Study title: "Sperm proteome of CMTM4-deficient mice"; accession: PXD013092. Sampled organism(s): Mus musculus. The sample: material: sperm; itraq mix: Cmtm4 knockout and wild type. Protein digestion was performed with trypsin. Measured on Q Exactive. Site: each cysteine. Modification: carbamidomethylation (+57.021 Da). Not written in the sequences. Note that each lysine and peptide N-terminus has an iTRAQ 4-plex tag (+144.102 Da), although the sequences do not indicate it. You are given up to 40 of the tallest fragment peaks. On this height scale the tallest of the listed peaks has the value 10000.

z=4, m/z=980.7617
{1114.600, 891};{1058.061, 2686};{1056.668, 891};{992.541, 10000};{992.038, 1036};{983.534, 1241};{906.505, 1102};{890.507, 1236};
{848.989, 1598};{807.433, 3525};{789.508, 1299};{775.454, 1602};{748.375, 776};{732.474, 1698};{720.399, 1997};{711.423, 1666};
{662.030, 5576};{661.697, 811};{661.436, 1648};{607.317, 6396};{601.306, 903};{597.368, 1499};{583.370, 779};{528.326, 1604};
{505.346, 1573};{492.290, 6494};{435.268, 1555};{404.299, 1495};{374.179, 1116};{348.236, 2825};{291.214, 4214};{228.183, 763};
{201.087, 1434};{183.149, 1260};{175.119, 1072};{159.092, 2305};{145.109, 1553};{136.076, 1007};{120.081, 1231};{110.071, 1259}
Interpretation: TIGTKPVAHIDQFTADMLGSAELAEEVSLN[Deamidated]GSGK
Posterior probability: 99%
Also possible: n/a
PTMs: deamidation on N30 | Matched intensity: 78% | Cleavages seen: 17 of 33 | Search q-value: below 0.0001 | Organism: Mus musculus | Measured neutral mass: 3919.018 Da | Residues whose order the peaks leave open: T1-K5, P6-A8, I10-D11, T14-D16, G19-E26
Assigned peaks:
mz,ion
291.214,y1
348.236,y2
435.268,y3
492.290,y4
607.317,y5
720.399,y6
807.433,y7
906.505,y8
789.508,b5
1056.668,b8
597.368,b9++
711.423,b11++
775.454,b12++
848.989,b13++
992.541,b16++
662.030,b16+++
1058.061,b17++
1114.600,b18++
890.507,b14-H2O++
983.534,b16-H2O++
201.087,internal-AE
528.326,internal-GTKP
110.071,immonium H
120.081,immonium F
145.109,cleaved tag